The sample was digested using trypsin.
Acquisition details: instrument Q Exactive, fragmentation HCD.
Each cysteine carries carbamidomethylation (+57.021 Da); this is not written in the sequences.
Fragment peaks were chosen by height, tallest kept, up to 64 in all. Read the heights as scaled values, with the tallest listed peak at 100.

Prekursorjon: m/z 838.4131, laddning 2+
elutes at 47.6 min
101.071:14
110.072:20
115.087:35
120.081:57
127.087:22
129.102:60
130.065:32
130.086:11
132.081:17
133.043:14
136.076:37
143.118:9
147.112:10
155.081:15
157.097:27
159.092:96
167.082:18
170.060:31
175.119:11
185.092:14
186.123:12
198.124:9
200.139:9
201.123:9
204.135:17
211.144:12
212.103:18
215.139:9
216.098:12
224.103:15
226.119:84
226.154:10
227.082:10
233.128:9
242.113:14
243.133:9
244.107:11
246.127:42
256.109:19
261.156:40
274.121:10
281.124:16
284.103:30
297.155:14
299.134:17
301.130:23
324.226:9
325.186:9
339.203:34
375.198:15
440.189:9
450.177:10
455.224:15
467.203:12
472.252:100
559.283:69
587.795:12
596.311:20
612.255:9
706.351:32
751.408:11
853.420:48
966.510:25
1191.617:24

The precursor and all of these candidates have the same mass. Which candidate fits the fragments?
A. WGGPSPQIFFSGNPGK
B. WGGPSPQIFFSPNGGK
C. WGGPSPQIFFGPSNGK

Select B (WGGPSPQIFFSPNGGK). Matched b and y ions: 11 for A, 13 for B and 10 for C.

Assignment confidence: high
Fragment annotation: 101.071 (immonium Q) | 120.081 (immonium F) | 127.087 (GP-CO internal) | 129.102 (y1-H2O) | 130.086 (y1-NH3) | 147.112 (y1) | 155.081 (GP internal) | 157.097 (PS-CO internal) | 159.092 (immonium W) | 167.082 (PS-H2O internal) | 185.092 (PS internal) | 186.123 (y2-H2O) | 198.124 (PQ-CO internal) | 204.135 (y2) | 212.103 (PN internal) | 224.103 (GPS-H2O internal) | 226.119 (PQ internal) | 242.113 (GPS internal) | 244.107 (b2) | 261.156 (y3) | 281.124 (SPN-H2O internal) | 299.134 (SPN internal) | 301.130 (b3) | 339.203 (PQI internal) | 375.198 (y4) | 455.224 (y5-NH3) | 467.203 (b5-H2O) | 472.252 (y5) | 559.283 (y6) | 587.795 (y11-NH3++) | 596.311 (y11++) | 706.351 (y7) | 853.420 (y8) | 966.510 (y9) | 1191.617 (y11)